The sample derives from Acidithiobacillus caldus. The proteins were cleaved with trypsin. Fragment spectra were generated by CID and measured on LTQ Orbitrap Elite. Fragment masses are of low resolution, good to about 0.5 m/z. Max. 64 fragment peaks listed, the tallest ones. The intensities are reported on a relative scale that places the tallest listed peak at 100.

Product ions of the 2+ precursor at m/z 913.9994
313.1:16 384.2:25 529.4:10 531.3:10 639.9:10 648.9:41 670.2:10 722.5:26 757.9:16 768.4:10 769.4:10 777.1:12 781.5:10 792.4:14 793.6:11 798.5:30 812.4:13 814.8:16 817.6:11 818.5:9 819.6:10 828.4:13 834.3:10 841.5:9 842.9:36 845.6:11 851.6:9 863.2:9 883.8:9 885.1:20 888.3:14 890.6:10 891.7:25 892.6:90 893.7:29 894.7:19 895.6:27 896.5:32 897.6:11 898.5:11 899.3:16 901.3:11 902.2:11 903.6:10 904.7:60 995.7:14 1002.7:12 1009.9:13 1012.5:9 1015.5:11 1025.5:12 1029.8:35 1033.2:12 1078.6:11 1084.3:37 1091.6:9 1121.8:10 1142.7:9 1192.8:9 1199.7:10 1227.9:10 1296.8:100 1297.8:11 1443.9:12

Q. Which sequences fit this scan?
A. [+43.0058]-VGLAFPGFVDHDGVLLK (confidence 85%)

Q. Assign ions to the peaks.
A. {"313.1": "b3", "384.2": "b4", "529.4": "y5", "531.3": "b5", "648.9": "y12²⁺", "722.5": "y13²⁺", "757.9": "y14²⁺", "781.5": "y7", "842.9": "y16²⁺", "896.5": "y8", "897.6": "y8+i", "904.7": "parent-H2O²⁺", "995.7": "y9", "1142.7": "y10", "1199.7": "y11", "1296.8": "y12", "1297.8": "y12+i", "1443.9": "y13"}

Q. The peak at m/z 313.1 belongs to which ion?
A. m/z 313.1: b3, the first 3 residues (VGL), charge 1+.

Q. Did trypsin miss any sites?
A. Missed sites: 0.